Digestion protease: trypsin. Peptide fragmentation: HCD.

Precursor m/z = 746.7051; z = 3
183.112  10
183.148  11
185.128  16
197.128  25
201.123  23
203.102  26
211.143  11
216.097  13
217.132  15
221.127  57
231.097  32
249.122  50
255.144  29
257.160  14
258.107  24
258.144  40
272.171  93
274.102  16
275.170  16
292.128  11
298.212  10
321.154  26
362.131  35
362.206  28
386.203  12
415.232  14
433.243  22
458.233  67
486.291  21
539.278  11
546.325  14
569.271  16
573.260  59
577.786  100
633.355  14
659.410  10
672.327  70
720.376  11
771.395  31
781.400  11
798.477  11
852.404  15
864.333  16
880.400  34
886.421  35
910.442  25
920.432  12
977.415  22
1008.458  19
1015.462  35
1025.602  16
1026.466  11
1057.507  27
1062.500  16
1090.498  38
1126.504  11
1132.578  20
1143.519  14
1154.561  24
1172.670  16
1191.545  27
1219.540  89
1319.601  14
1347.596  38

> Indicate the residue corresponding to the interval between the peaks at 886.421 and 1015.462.
The gap amounts to 129.041; the matching residue is glutamate (E) at residue mass 129.043.

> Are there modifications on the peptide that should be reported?
No, nothing to report.

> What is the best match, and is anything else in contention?
TFLALLSDAYQEDVVDGEPR
Match probability: 99%
Lower-ranked matches: none in contention

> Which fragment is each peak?
a(2) = 221.127, b(2) = 249.122, y(2)-NH3 = 255.144, y(2) = 272.171, internal SDA = 274.102, internal LAL = 298.212, b(3) = 362.206, y(7) 2+ = 386.203, b(4)-H2O = 415.232, b(4) = 433.243, y(4) = 458.233, b(5) = 546.325, y(5) = 573.260, b(6) = 659.410, y(6) = 672.327, y(7) = 771.395, y(8) = 886.421, y(9) = 1015.462, y(10)-NH3 = 1126.504, y(10) = 1143.519

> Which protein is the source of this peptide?
Glycine--tRNA ligase (glyQS, Q8KAB1), residues 346 to 365.

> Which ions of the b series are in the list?
b2, b3, b4, b5 and b6.

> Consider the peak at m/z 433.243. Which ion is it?
The peak at m/z 433.243 belongs to b(4), i.e. the first 4 residues (TFLA), charge 1+.